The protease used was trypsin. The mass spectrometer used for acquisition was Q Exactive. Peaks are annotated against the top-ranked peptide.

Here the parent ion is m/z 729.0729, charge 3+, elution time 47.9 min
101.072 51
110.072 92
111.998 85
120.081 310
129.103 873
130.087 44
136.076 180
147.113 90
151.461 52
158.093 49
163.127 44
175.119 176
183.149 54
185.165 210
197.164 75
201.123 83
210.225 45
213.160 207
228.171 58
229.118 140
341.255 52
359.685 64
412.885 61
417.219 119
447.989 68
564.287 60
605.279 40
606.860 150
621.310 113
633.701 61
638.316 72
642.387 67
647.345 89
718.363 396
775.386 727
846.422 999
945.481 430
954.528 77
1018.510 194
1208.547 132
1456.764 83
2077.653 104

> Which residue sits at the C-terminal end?
R, arginine.

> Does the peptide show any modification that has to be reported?
No modification to report.

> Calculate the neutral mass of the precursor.
Applying (m/z − 1.00728) × 3 yields 2184.197 Da.

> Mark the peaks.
[(846.42, "y9"), (775.39, "y8"), (945.48, "y10"), (718.36, "y7"), (120.08, "imm(F)"), (185.17, "int. VL-28"), (213.16, "int. VL"), (175.12, "y1"), (229.12, "int. DL"), (417.22, "y4"), (621.31, "y6"), (201.12, "int. DL-28"), (359.69, "y7^2"), (564.29, "y5"), (228.17, "b2"), (341.26, "b3"), (158.09, "y1-17")]

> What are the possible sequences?
KVLEETKADLLVAGPGFNAGR
Confidence in the match: firm, 99%

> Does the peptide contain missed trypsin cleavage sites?
2 missed: after K1 and K7.

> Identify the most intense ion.
m/z 846.422 corresponds to y9, i.e. the last 9 residues (AGPGFNAGR), charge 1+.

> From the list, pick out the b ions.
b2 and b3.

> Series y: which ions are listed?
y1, y4, y5, y6, y7, y8, y9 and y10.